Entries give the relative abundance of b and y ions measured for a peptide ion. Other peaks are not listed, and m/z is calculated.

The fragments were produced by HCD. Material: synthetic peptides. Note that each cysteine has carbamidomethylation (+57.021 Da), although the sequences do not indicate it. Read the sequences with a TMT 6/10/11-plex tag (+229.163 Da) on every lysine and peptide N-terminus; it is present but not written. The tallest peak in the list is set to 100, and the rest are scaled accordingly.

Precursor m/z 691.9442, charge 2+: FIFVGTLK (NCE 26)
376.276 39 y1
377.239 61 b1
489.360 14 y2
490.323 78 b2
590.407 15 y3
637.391 54 b3
647.429 100 y4
736.460 77 b4
746.497 50 y5
793.481 13 b5
893.566 84 y6
1006.650 47 y7
1007.613 31 b7

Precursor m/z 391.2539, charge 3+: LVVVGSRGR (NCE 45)
175.119 70 y1
232.140 15 y2
343.254 100 b1
365.720 9 y7^2+
415.254 14 y8^2+
442.323 90 b2
475.274 13 y4
532.295 10 y5
541.391 23 b3
631.363 10 y6
730.432 6 y7

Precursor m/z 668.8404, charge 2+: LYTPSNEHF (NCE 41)
303.145 32 y2
343.254 51 b1
506.318 63 b2
546.231 3 y4
607.365 100 b3
730.315 6 y6
791.450 25 b5
905.493 35 b6
1034.536 17 b7

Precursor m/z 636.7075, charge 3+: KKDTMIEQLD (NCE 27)
134.045 13 y1
247.129 44 y2
375.187 8 y3
472.847 5 b2^2+
504.230 3 y4
530.360 46 b3^2+
580.884 8 b4^2+
646.404 31 b5^2+
702.946 33 b6^2+
767.468 74 b7^2+
831.497 100 b8^2+

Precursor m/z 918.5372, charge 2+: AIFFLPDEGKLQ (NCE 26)
301.207 24 b1
414.291 43 b2
561.360 28 b3
674.440 20 y4
708.428 44 b4
788.961 29 b10^2+
803.482 20 y5
821.512 90 b5
845.503 68 b11^2+
1015.562 100 y7
1033.592 25 b7
1128.646 19 y8
1275.715 21 y9
1422.783 30 y10

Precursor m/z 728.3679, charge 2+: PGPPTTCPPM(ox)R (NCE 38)
175.119 48 y1
327.223 6 b1
384.244 100 b2
481.297 11 b3
516.260 13 y4
536.749 6 y9^2+
679.398 15 b5
780.445 28 b6
940.476 74 b7
1037.529 3 b8
1072.491 5 y9
1129.513 3 y10

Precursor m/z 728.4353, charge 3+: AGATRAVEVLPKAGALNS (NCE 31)
106.050 2 y1
220.093 21 y2
301.207 16 b1
333.177 6 y3
343.711 33 b5^2+
358.229 3 b2
379.230 8 b6^2+
428.764 10 b7^2+
429.266 8 b3
461.235 2 y5
493.285 79 b8^2+
493.795 49 y8^2+
530.314 2 b4
532.273 3 y6
542.819 43 b9^2+
550.337 6 y9^2+
599.361 100 b10^2+
599.871 46 y10^2+
647.888 5 b11^2+
826.517 8 b12^2+
862.035 5 b13^2+
889.530 3 y7
890.546 5 b14^2+
926.064 11 b15^2+
942.049 8 y17^2+
982.607 6 b16^2+
985.563 3 b8
986.583 37 y8
1084.631 3 b9
1197.715 6 b10
1198.736 6 y10

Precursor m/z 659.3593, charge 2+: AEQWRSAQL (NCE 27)
260.160 14 y2
301.207 31 b1
430.250 51 b2
450.748 43 b5^2+
494.264 18 b6^2+
529.783 20 b7^2+
558.308 24 b3
574.331 8 y5
593.812 100 b8^2+
744.388 14 b4
760.410 14 y6
888.469 34 y7
1017.511 18 y8

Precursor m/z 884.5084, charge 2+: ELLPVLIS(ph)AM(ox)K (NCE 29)
359.213 18 b1
376.276 15 y1
472.297 38 b2
523.311 4 y2
585.381 100 b3
592.322 3 y8^2+
594.348 13 y3
682.434 3 b4
761.347 3 y4
781.502 15 b5
874.431 3 y5
894.586 10 b6
1007.670 7 b7
1183.636 11 y8
1392.741 3 b10

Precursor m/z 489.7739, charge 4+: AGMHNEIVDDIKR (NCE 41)
175.119 26 y1
301.207 11 b1
313.668 26 b4^2+
323.234 49 y3^2+
358.229 67 b2
370.689 33 b5^2+
380.748 39 y4^2+
435.210 34 b6^2+
438.261 13 y5^2+
487.795 25 y6^2+
489.269 100 b3
489.942 14 y10^3+
491.753 4 b7^2+
544.337 24 y7^2+
608.859 21 y8^2+
626.328 12 b4
665.880 23 y9^2+
875.515 3 y5
974.583 3 y6